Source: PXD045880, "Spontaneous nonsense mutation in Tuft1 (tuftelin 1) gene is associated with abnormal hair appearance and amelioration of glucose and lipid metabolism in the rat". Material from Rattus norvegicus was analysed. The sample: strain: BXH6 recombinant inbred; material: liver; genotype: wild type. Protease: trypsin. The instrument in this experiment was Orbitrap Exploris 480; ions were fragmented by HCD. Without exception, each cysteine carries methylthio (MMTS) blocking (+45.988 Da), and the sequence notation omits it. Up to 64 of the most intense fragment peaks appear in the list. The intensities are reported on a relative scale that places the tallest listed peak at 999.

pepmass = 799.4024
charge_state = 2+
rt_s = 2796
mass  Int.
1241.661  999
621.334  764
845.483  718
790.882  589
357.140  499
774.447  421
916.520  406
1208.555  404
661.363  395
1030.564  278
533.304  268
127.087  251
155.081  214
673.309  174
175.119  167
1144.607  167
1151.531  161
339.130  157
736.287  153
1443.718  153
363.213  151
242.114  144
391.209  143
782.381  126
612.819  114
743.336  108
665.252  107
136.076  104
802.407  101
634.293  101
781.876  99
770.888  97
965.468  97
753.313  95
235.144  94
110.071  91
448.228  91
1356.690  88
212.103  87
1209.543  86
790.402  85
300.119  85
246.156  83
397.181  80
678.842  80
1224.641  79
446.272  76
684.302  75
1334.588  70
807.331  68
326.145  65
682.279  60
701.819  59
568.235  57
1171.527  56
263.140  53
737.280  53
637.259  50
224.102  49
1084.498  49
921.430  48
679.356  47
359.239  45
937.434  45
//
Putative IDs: {"GPSDPNNAALQSSLAR": 0.99}
PTMs: none
Formula: C65H108N22O25
Monoisotopic mass: 1596.7856 Da
Explained intensity: 75%
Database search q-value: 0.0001
Neutral mass: 1596.790 Da
Identified fragments:
- y12, 1241.66
- y12(2+), 621.33
- y8, 845.48
- precursor-17(2+), 790.88
- b4, 357.14
- y7, 774.45
- y9, 916.52
- y6, 661.36
- y10, 1030.56
- y5, 533.30
- a2, 127.09
- b2, 155.08
- y1, 175.12
- y11, 1144.61
- b4-18, 339.13
- b8-17, 736.29
- y14, 1443.72
- b3, 242.11
- y12-17(2+), 612.82
- b7-17, 665.25
- y15(2+), 770.89
- b8, 753.31
- y13, 1356.69
- internal PN, 212.10
- precursor-18(2+), 790.40
- internal PSD, 300.12
- y2, 246.16
- internal PNNA, 397.18
- y13(2+), 678.84
- y12-17, 1224.64
- y4, 446.27
- b9-17, 807.33
- internal PNN, 326.15
- b7, 682.28
- b6, 568.24
- b3-18, 224.10
- y3, 359.24
- b10, 937.43